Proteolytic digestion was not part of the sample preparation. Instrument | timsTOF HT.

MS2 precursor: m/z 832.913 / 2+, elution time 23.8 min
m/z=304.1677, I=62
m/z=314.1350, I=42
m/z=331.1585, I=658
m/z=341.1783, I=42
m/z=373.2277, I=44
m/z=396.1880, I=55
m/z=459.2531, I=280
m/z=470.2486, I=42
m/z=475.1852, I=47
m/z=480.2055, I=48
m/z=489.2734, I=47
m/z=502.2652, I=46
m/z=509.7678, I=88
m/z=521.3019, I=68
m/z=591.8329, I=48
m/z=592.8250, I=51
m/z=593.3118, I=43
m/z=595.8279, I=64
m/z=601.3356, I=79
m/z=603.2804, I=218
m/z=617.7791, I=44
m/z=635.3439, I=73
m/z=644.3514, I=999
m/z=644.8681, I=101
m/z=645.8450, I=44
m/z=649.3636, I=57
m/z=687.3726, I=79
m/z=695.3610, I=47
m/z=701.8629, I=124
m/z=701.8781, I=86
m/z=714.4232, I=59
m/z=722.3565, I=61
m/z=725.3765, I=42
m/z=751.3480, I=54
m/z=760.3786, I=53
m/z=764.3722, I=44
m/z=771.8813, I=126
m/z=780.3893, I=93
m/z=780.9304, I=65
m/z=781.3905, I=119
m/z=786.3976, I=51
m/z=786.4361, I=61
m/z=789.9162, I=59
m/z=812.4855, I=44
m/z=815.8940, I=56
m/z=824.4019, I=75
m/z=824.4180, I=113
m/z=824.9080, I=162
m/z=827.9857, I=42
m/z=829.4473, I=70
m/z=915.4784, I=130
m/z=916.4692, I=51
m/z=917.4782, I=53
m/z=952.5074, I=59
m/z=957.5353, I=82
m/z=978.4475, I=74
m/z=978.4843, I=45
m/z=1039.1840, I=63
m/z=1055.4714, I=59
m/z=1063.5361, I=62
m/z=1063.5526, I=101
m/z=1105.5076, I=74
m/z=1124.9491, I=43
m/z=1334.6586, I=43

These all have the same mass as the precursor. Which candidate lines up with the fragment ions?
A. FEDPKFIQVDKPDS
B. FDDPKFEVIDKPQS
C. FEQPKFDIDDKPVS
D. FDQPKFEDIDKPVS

B; FDDPKFEVIDKPQS.

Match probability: 99%
Interpreted peaks: 314.1350 [y3-17] | 331.1585 [y3] | 459.2531 [y4] | 475.1852 [b4] | 489.2734 [int(FEVI)] | 502.2652 [int(PKFE)] | 595.8279 [y10^2+] | 601.3356 [int(PKFEV)] | 603.2804 [b5] | 635.3439 [y11-18^2+] | 644.3514 [y11^2+] | 687.3726 [y6] | 701.8629 [y12^2+] | 714.4232 [int(PKFEVI)] | 771.8813 [b13-17^2+] | 780.3893 [b13^2+] | 786.4361 [y7] | 824.4019 [precursor-17^2+] | 915.4784 [y8] | 978.4475 [b8] | 1334.6586 [b11]